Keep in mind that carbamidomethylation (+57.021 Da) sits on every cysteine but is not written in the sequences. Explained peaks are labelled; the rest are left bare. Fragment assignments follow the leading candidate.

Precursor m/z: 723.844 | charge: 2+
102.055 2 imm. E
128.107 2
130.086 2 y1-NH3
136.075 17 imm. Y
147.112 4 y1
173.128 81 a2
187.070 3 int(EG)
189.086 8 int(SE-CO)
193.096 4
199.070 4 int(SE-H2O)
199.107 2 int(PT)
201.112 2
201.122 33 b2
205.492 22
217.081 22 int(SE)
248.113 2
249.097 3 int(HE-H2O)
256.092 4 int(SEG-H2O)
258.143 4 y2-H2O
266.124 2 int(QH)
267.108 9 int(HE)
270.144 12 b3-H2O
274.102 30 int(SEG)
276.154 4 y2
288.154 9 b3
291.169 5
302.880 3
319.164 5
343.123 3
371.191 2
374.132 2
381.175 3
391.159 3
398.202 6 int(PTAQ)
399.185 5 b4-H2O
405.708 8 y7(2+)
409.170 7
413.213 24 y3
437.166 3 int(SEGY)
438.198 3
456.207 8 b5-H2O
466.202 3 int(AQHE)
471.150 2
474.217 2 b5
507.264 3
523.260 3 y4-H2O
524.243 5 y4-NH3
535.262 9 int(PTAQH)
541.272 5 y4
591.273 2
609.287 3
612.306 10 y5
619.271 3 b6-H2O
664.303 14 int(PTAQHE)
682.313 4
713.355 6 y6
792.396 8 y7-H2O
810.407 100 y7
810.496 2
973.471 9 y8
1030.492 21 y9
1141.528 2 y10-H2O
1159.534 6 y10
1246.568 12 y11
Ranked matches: {"SLSEGYPTAQHEK": "99%"}
Modified residues: none
Monoisotopic mass: 1445.6787 Da
Explained intensity: 86%
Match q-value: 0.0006
Species: Mus musculus
Neutral mass: 1445.673 Da
Order not fixed by the main ion series: S1-L2

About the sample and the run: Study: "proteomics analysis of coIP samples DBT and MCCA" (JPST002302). Taxonomy: Mus musculus. Sample conditions: treatment: anti-DBT antibody pull-down. The peptides result from digestion with trypsin. Instrument: Q Exactive; fragmentation: HCD.